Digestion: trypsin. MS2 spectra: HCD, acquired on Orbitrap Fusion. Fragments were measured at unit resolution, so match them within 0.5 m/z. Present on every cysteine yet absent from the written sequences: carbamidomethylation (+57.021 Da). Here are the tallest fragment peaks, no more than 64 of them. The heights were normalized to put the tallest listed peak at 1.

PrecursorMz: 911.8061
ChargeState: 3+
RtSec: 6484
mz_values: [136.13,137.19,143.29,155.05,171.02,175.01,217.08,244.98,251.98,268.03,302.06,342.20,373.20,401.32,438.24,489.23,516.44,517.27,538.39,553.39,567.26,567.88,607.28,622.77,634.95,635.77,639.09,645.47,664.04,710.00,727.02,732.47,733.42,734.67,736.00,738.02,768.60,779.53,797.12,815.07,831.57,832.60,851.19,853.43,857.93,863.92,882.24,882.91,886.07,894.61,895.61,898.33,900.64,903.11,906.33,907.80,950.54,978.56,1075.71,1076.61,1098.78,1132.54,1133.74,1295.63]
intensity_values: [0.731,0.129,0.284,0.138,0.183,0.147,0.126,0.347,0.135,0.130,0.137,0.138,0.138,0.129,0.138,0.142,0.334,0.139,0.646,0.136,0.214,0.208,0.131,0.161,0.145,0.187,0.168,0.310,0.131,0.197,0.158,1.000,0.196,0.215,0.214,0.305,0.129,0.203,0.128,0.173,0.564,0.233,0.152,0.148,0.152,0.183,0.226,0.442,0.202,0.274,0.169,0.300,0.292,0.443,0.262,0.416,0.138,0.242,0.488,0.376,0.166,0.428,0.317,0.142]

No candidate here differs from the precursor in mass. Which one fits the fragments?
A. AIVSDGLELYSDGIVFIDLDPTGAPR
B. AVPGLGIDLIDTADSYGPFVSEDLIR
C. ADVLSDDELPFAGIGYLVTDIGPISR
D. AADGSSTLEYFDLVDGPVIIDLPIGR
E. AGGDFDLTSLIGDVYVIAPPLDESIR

Select B (AVPGLGIDLIDTADSYGPFVSEDLIR).

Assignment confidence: 99%
Fragment assignments: 136.13 [Y immonium], 143.29 [a2], 401.32 [y3], 438.24 [b5], 516.44 [y4], 517.27 [y4 isotope], 538.39 [y9²⁺], 645.47 [y5], 732.47 [y6], 733.42 [y6 isotope], 831.57 [y7], 832.60 [y7 isotope], 978.56 [y8], 1075.71 [y9], 1076.61 [y9 isotope], 1132.54 [y10], 1133.74 [y10 isotope], 1295.63 [y11]